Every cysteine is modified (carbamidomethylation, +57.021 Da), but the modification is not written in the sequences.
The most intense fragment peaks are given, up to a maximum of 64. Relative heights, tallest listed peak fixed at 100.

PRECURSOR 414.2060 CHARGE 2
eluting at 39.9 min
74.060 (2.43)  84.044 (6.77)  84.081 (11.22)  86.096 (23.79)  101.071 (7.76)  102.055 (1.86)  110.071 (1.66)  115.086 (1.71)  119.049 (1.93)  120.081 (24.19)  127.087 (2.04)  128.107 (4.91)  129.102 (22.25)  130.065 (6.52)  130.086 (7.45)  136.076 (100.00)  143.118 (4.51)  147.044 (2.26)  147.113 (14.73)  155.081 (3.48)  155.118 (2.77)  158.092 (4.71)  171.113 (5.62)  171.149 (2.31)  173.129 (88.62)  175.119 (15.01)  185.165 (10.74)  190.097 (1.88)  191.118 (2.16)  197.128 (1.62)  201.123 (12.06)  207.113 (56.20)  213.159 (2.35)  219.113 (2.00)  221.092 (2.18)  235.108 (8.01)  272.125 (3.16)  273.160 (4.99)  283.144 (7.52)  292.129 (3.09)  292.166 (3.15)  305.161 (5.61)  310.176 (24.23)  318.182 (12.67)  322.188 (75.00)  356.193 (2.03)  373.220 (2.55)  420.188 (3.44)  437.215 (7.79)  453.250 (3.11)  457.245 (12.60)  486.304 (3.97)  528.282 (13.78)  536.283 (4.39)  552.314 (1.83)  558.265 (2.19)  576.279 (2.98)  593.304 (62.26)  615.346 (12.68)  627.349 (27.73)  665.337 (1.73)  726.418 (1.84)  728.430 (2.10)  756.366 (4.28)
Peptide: AYGVDFR
Probability: 99%
Modifications: none
Chemical formula: C38H54N10O11
Precursor error: +0.1 ppm
Backbone bonds with an ion: 6 of 6
Protein match: Protein PLASTID TRANSCRIPTIONALLY ACTIVE 14 (KIW84_014193, A0A9D5BM73)
Residues: 88-94
Precursor neutral mass: 826.397 Da
Peak identities: 136.076 (immonium Y); 322.188 (y2); 593.304 (y5); 207.113 (a2); 120.081 (immonium F); 175.119 (y1); 235.108 (b2); 437.215 (y3); 305.161 (y2-NH3); 158.092 (y1-NH3); 536.283 (y4); 756.366 (y6); 420.188 (y3-NH3); 272.125 (internal-GVD); 292.129 (b3); 576.279 (y5-NH3); 221.092 (internal-YG)

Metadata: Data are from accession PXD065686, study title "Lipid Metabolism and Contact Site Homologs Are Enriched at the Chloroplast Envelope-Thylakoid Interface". Sample origin: Lathyrus oleraceus. Digest: trypsin. Instrument for these spectra: Orbitrap Eclipse.